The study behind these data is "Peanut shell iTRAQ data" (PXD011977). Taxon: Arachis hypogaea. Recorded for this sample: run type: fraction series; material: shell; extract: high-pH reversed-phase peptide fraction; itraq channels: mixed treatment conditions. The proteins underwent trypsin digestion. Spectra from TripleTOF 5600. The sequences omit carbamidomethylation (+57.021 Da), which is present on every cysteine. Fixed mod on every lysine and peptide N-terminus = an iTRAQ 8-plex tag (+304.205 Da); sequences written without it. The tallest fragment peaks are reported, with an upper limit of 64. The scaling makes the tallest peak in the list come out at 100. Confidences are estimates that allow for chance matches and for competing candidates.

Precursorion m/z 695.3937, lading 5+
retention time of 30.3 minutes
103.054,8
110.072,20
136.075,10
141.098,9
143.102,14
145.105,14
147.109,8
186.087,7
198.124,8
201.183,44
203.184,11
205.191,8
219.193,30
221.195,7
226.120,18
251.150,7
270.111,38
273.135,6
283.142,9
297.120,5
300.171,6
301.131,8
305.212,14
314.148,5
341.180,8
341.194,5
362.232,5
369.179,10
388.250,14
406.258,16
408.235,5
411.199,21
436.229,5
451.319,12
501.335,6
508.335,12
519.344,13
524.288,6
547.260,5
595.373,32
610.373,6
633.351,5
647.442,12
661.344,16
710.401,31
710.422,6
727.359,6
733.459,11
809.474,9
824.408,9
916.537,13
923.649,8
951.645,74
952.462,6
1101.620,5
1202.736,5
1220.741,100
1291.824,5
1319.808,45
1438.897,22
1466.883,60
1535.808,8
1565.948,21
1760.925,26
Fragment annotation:
imm(H)	110.07
imm(Y)	136.08
internal QG	186.09
internal PQ-CO	198.12
internal PQ	226.12
internal LH	251.15
internal PGD	270.11
internal HY-CO	273.14
internal PQG	283.14
internal HY	301.13
intact tag	305.21
internal QGQ	314.15
internal PGDV	369.18
b(1)	406.26
internal PQGQ	411.20
internal GQLH	436.23
y(1)	451.32
b(2)-H2O	501.34
y(2)	508.34
b(2)	519.34
y(3)	595.37
internal PQGQLH	661.34
y(4)	710.40
y(5)	809.47
a(3)	923.65
b(3)	951.65
b(6)-H2O	1202.74
b(6)	1220.74
a(7)	1291.82
b(7)	1319.81
a(8)	1438.90
b(8)	1466.88
y(11)	1535.81
b(9)	1565.95
y(13)	1760.93
Ranked matches:
  TLKPGDVFVFPQGQLHYQVN[Deamidated]SGK 99%
Modifications: deamidation on N20
Elemental formula: C139[13C]21H250N39[15N]3O43
Mass error: +1.1 ppm
Intensity explained: 71%
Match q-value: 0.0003
Taxon: Arachis hypogaea